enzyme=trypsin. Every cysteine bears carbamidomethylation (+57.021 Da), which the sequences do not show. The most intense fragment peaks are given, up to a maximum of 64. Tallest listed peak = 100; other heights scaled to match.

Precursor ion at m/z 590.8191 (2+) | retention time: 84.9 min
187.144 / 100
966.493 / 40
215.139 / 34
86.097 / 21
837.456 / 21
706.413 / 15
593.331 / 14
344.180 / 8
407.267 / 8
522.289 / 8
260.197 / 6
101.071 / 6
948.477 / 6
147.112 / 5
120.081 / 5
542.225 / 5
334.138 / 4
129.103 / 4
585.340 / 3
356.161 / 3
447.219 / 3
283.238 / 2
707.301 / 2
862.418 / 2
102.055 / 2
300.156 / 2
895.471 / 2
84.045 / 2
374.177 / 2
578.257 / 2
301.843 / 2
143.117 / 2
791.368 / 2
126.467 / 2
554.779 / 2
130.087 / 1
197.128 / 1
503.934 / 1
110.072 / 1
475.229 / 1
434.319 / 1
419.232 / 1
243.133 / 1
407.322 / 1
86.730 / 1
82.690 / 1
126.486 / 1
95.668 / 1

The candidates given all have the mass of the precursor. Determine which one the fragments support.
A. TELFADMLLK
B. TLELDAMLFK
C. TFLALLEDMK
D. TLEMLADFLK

Option: D; peptide: TLEMLADFLK. Matched b and y ion counts: 5 for A, 7 for B, 1 for C and 12 for D.

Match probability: 0.99
Peak labels:
84.045  imm(E-H2O)
86.097  imm(L/I)
102.055  imm(E)
120.081  imm(F)
129.103  y1-H2O
130.087  y1-NH3
147.112  y1
187.144  a2
197.128  b2-H2O
215.139  b2
243.133  int(LE)
260.197  y2
300.156  int(LAD)
334.138  int(ADF)
344.180  b3
374.177  int(LEM)
407.267  y3
419.232  y7^2+
475.229  b4
522.289  y4
593.331  y5
706.413  y6
837.456  y7
948.477  y8-H2O
966.493  y8